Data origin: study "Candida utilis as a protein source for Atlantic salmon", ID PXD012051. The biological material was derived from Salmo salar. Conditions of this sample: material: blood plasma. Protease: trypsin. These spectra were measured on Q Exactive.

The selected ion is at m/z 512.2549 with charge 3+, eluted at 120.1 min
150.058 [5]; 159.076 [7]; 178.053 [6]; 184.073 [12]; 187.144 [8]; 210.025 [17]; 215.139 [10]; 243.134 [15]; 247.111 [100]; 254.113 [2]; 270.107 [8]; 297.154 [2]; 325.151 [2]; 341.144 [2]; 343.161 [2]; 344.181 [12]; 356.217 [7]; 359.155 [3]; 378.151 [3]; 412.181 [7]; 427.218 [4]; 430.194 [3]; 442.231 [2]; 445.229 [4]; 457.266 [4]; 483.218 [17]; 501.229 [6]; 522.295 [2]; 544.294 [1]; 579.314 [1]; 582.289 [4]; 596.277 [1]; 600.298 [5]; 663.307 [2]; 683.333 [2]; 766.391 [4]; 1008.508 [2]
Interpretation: GTEAAAVTTIEIMPM
Match confidence: 99%
Modified residues: none
Monoisotopic mass: 1533.7419 Da
Source protein: Alpha-1-antitrypsin homolog (LOC106608112, A0A1S3SAE4)
Observed mass: 1533.743 Da
Order not shown by the fragments: G1-T2, E3-A4, T8-I12
Annotated peaks: y1 at 150.058, b2 at 159.076, int TI-CO at 187.144, int TI at 215.139, int IE at 243.134, y2 at 247.111, b3-H2O at 270.107, b4-H2O at 341.144, int EAAA at 343.161, int TIE at 344.181, int IEI at 356.217, b4 at 359.155, y3 at 378.151, b5-H2O at 412.181, b5 at 430.194, int TTIE at 445.229, int TIEI at 457.266, b6-H2O at 483.218, b6 at 501.229, b7-H2O at 582.289, b7 at 600.298, b8-H2O at 683.333